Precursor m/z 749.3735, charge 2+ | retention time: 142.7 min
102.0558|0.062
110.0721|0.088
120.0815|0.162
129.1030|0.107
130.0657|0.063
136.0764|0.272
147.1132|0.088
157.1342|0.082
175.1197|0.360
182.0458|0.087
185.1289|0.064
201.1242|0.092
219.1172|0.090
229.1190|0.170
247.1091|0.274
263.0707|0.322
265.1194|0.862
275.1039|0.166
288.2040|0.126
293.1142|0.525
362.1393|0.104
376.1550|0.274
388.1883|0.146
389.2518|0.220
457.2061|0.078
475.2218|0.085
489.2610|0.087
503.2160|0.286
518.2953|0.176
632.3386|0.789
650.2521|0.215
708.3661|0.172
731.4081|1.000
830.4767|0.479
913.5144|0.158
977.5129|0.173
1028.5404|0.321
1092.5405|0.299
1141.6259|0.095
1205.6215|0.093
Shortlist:
1) EYLDM[Oxidation]VVNETLR (0.99)
Modified residues: oxidation on M5 | Theoretical neutral mass: 1496.7181 Da | Matched intensity: 85% | Cleavages seen: 10 of 11 | Measured neutral mass: 1496.732 Da | Residues whose order the peaks leave open: E1-Y2
Fragment ions: a1 (102.0558), imm Y (136.0764), y1 (175.1197), internal LD-CO (201.1242), internal LD (229.1190), internal DM[Oxidation] (263.0707), a2 (265.1194), b2-H2O (275.1039), y2 (288.2040), b2 (293.1142), internal DM[Oxidation]V (362.1393), internal LDM[Oxidation] (376.1550), b3-H2O (388.1883), y3 (389.2518), internal LDM[Oxidation]V (475.2218), y8++ (489.2610), b4-H2O (503.2160), y4 (518.2953), y5 (632.3386), b5-H2O (650.2521), y6 (731.4081), y7 (830.4767), y8-CH4SO (913.5144), y8 (977.5129), y9-CH4SO (1028.5404), y9 (1092.5405), y10-CH4SO (1141.6259), y10 (1205.6215)

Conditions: The sample derives from Homo sapiens. Conditions of this sample: method: Q Exactive, LC-MS/MS. MS2 fragmentation method: HCD.